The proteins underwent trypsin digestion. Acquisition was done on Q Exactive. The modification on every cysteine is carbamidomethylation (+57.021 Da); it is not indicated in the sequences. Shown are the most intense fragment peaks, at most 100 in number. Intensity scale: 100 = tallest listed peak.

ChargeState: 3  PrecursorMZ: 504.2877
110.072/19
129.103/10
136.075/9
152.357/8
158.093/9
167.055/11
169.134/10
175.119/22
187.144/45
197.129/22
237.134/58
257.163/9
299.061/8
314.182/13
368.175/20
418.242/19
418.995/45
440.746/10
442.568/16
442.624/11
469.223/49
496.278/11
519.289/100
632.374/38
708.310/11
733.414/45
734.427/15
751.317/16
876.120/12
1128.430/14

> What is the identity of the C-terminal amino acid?
That is arginine (R).

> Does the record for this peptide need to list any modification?
No, there is none to report.

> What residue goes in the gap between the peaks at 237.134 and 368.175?
Observed difference: 131.041. Matching residue: methionine (M). Residue mass: 131.040.

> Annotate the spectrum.
y(1) +R: 175.119
y(4) +SGV: 418.242
y(5) +T: 519.289
y(6) +L: 632.374
y(7) +T: 733.414
b(2) +VH: 237.134
b(3) +M: 368.175
b(4) +T: 469.223
y(1)-NH3: 158.093
y(2)-NH3: 257.163
y(3)-NH3: 314.182
internal-PV-CO: 169.134
internal-PV: 197.129
immonium H: 110.072

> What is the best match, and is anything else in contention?
VHMTPVLTLTSGVR
Confidence: high, 99%
Next best: -

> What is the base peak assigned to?
Ion: y(5). m/z: 519.289. Corresponds to the last 5 residues (TSGVR), charge 1+.